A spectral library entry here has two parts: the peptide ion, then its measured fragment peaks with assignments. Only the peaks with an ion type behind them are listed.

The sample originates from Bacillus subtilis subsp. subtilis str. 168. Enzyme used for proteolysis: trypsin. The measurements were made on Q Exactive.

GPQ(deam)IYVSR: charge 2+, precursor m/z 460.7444
127.087   77 (a2), 136.076   63 (immonium Y), 155.082   84 (b2), 175.120   21 (y1), 245.126   11 (y2-NH3), 262.150   16 (y2),
284.125   61 (b3), 361.218   17 (y3), 432.234   13 (y7 2+), 524.283   100 (y4), 637.367   61 (y5), 748.398   13 (y6-H2O),
766.412   44 (y6)
Estimated probability: 99%

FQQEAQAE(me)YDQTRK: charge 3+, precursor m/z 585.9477
101.071   9 (immonium Q), 120.081   100 (immonium F), 136.076   11 (immonium Y), 200.104   16 (AQ internal), 259.108   14 (b2-NH3), 276.135   9 (b2),
329.146   5 (QEA internal), 343.160   6 (QAE(me) internal), 532.323   14 (y4), 647.351   7 (y5), 810.415   20 (y6), 953.464   6 (y7),
1024.500   8 (y8), 1223.623   5 (y10)
Estimated probability: 90%

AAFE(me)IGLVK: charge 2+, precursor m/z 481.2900
115.087   32 (a2), 120.081   100 (immonium F), 129.102   13 (y1-H2O), 143.082   15 (b2), 171.113   5 (IG internal), 191.118   34 (AF-CO internal),
219.113   12 (AF internal), 228.171   2 (y2-H2O), 246.181   9 (y2), 263.139   17 (FE(me)-CO internal), 284.196   5 (IGL internal), 290.150   5 (b3),
291.134   11 (FE(me) internal), 314.170   3 (E(me)IG internal), 410.246   2 (y7 2+), 427.256   3 (E(me)IGL internal), 461.239   4 (FE(me)IG internal), 529.373   26 (y5),
672.429   22 (y6), 819.490   33 (y7), 890.523   3 (y8)
Estimated probability: 90%

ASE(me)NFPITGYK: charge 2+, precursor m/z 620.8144
120.081   20 (immonium F), 129.102   15 (y1-H2O), 130.086   11 (y1-NH3), 131.082   14 (a2), 136.076   11 (immonium Y), 141.066   7 (b2-H2O),
147.113   19 (y1), 159.077   11 (b2), 183.149   11 (PI-CO internal), 203.103   21 (SE(me)-CO internal), 211.144   5 (PI internal), 213.087   7 (SE(me)-H2O internal),
215.138   3 (IT internal), 230.113   3 (E(me)N-CO internal), 231.098   11 (SE(me) internal), 234.123   7 (NF-CO internal), 240.098   18 (E(me)N-H2O internal), 258.109   15 (E(me)N internal),
262.119   6 (NF internal), 284.124   23 (b3-H2O), 294.182   4 (PIT-H2O internal), 310.176   6 (y2), 312.193   5 (PIT internal), 322.142   2 (TGY internal),
345.140   5 (SE(me)N internal), 367.198   20 (y3), 369.214   3 (PITG internal), 399.152   4 (b4-NH3), 416.175   4 (b4), 468.246   42 (y4),
563.246   6 (b5), 581.330   9 (y5), 660.374   3 (y6-H2O), 678.383   100 (y6), 825.453   34 (y7), 922.461   9 (y8-NH3),
939.491   27 (y8)
Estimated probability: 90%